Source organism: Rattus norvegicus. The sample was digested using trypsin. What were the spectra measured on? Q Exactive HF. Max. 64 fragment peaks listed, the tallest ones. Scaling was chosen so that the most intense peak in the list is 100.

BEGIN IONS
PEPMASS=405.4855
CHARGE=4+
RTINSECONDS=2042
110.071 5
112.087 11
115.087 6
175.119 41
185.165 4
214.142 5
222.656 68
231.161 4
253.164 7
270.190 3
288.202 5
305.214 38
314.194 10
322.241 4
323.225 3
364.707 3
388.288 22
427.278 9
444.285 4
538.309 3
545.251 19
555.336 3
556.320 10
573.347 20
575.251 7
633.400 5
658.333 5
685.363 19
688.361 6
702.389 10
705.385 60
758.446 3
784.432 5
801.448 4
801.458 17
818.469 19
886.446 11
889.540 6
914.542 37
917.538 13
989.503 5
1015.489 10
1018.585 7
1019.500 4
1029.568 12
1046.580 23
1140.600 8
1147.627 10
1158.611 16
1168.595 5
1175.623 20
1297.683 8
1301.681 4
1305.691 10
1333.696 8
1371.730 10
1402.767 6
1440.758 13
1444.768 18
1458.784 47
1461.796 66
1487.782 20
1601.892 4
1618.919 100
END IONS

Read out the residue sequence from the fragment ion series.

The precursor has m/z 405.4855 and charge 4+, which gives a neutral mass of 1617.913 Da.

y-ion series, C-terminus onward, starting at 19.018 (water plus a proton):
y1 175.119: +156.101 = R
y 573.347: +398.228 = unidentified residues
y 702.389: +129.042 = E
y 801.458: +99.069 = V
y 914.542: +113.084 = L/I
y 1029.568: +115.026 = D
y 1158.611: +129.043 = E
Step from the last y ion to MH+: 460.31 = R with the terminal +304.21

The b ions, taken from the N-terminus, build up from a proton (1.007):
b 705.385: +704.378 = unidentified residues
b 818.469: +113.084 = L/I
b 917.538: +99.069 = V
b 1046.580: +129.042 = E
b 1175.623: +129.043 = E
Difference between MH+ less water and the last b ion: 425.29 = unidentified residues

b 1175.623 plus y 175.119 differs from the neutral mass plus two protons by 269.19 = a gap consistent with L/I + R

These singly charged ions give only part of the sequence: [+304.2071]-REDLVEE[269.19]R. L = Leu or Ile.

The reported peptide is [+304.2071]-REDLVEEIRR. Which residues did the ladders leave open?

269.19 Da is IR, whose residues add up to 269.185.
The whole peptide comes to 1617.912 Da, against 1617.913 measured.

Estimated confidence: 99%
Matched peaks:
R-NH3 immonium 112.09
y1 175.12
y3-NH3 2+ 214.14
y3 2+ 222.66
b1 2+ 231.16
int(IR) 270.19
intact tag 305.21
y2-NH3 314.19
y3-NH3 427.28
y4-H2O 555.34
y4-NH3 556.32
y4 573.35
y5-NH3 685.36
b3-NH3 688.36
y5 702.39
b3 705.39
y6-NH3 784.43
b4-NH3 801.45
y6 801.46
b4 818.47
a5 889.54
y7 914.54
b5 917.54
a6 1018.59
y8 1029.57
b6 1046.58
y9-H2O 1140.60
a7 1147.63
y9 1158.61
b7 1175.62
precursor 1618.92